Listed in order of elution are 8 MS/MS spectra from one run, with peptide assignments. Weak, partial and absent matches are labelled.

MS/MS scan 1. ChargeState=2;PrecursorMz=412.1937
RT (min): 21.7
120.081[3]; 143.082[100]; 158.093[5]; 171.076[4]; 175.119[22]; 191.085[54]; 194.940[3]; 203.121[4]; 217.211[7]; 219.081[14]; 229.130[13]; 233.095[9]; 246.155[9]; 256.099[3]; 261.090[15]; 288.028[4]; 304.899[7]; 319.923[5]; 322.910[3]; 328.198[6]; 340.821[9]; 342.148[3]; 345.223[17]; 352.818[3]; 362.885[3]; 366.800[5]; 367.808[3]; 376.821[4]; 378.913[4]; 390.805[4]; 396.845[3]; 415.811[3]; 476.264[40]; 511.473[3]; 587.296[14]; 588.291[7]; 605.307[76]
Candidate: SMEMVAR, confident
Explained peaks:
- y1-NH3, 158.093
- y1, 175.119
- a2, 191.085
- b2, 219.081
- y2-NH3, 229.130
- int. ME-CO, 233.095
- y2, 246.155
- int. ME, 261.090
- y3-NH3, 328.198
- y3, 345.223
- y4, 476.264
- y5-H2O, 587.296
- y5, 605.307

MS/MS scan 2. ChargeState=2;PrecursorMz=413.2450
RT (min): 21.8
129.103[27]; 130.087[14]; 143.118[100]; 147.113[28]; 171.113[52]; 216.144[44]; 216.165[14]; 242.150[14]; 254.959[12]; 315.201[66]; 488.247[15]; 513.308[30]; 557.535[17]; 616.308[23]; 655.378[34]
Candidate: AVAAPTPAK, confident
Explained peaks:
- y1-H2O, 129.103
- y1-NH3, 130.087
- a2, 143.118
- y1, 147.113
- b2, 171.113
- b3, 242.150
- y3, 315.201
- y5, 513.308
- y7, 655.378

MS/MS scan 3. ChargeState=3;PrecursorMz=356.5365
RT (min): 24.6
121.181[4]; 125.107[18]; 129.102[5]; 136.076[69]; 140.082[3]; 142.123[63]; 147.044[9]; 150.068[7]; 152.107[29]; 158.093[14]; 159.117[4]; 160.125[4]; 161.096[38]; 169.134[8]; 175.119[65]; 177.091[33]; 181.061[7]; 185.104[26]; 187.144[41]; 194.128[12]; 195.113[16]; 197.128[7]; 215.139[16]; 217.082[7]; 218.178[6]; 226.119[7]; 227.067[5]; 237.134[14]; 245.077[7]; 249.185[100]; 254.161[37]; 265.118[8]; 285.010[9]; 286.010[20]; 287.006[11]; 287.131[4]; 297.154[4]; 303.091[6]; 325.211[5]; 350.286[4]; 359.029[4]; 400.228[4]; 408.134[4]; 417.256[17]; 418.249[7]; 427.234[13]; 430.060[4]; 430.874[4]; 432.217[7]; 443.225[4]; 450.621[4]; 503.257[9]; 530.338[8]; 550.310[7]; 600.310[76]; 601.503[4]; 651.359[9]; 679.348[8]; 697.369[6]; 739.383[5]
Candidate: LTPRPAGAER, probable
Explained peaks:
- y1-NH3, 158.093
- y1, 175.119
- a2, 187.144
- b2-H2O, 197.128
- b2, 215.139
- int. PAG, 226.119
- y2-NH3, 287.131
- int. PAGA, 297.154
- y8²⁺, 427.234
- y4, 432.217
- y5, 503.257
- int. PRPAGA, 550.310
- y6, 600.310
- y7-NH3, 739.383

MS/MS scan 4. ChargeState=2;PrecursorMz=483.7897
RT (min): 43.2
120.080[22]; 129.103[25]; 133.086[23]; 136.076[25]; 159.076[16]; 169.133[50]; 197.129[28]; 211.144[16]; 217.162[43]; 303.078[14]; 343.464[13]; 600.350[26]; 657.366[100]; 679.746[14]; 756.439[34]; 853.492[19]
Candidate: IPVGPGTLGR, probable
Explained peaks:
- int. GT, 159.076
- int. PV-CO, 169.133
- int. PV, 197.129
- b2, 211.144
- y6, 600.350
- y7, 657.366
- y8, 756.439
- y9, 853.492

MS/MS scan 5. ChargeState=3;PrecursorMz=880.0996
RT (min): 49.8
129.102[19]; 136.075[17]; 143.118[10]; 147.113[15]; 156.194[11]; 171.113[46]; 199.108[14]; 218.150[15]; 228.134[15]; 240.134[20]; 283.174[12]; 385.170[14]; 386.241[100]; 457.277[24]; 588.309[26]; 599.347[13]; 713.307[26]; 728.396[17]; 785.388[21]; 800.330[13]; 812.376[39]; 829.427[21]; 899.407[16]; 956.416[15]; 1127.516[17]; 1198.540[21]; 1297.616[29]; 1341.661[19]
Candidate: VAIDSPGKEDDAVPTGEQTEAAAPAAK, probable
Explained peaks:
- y1-H2O, 129.102
- a2, 143.118
- y1, 147.113
- b2, 171.113
- int. PT, 199.108
- y2, 218.150
- int. AAP, 240.134
- int. PGK, 283.174
- int. PTGE, 385.170
- y4, 386.241
- y5, 457.277
- y7, 599.347
- y8, 728.396
- y9, 829.427
- b11, 1127.516
- b12, 1198.540
- b13, 1297.616
- y14, 1341.661

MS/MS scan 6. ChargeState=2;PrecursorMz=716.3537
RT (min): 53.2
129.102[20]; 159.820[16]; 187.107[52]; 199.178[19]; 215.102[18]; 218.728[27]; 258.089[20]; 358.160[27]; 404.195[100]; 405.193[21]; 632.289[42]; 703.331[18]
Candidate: DVTNSVLAPMPC(cam)K, probable
Explained peaks:
- y1-H2O, 129.102
- a2, 187.107
- b2, 215.102
- int. PC(cam), 258.089
- y3, 404.195
- y5, 632.289
- y6, 703.331

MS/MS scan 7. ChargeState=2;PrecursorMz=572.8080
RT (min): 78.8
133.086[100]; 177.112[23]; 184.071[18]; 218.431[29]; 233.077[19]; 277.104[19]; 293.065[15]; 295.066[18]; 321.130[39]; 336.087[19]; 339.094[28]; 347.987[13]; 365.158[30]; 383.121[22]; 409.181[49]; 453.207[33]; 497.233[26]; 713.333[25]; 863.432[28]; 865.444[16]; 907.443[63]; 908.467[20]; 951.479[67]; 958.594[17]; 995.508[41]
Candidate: no peptide assigned

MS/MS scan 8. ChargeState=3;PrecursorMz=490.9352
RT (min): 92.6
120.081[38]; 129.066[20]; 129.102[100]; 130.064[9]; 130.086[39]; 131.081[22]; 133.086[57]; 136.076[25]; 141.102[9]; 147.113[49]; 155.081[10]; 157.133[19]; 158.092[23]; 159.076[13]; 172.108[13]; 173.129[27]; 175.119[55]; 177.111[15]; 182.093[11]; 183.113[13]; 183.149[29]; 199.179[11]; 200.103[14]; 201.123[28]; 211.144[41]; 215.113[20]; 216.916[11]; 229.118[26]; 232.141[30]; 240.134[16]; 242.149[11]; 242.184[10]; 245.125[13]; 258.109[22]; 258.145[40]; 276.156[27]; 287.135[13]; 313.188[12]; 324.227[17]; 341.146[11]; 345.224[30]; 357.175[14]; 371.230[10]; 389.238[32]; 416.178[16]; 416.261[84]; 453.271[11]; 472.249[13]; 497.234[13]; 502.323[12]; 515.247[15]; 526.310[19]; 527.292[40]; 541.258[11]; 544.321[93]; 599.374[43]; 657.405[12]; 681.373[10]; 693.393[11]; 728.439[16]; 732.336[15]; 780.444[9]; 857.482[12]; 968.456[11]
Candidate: SAQEVVEAIQAIGR, confident
Explained peaks:
- a2, 131.081
- y1-NH3, 158.092
- b2, 159.076
- y1, 175.119
- y2-NH3, 215.113
- y2, 232.141
- int. AIG, 242.149
- b3, 287.135
- int. AIQ, 313.188
- y3, 345.224
- int. QEV, 357.175
- b4, 416.178
- y4, 416.261
- b5-H2O, 497.234
- b5, 515.247
- y5-NH3, 527.292
- y5, 544.321
- y6, 657.405
- y7, 728.439
- y8, 857.482

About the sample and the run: Species sampled: Aspergillus fumigatus CEA10. Recorded for this sample: strain: CEA10; extract: SDS buffer extract. Digestion enzyme: trypsin. Data acquired on Q Exactive HF.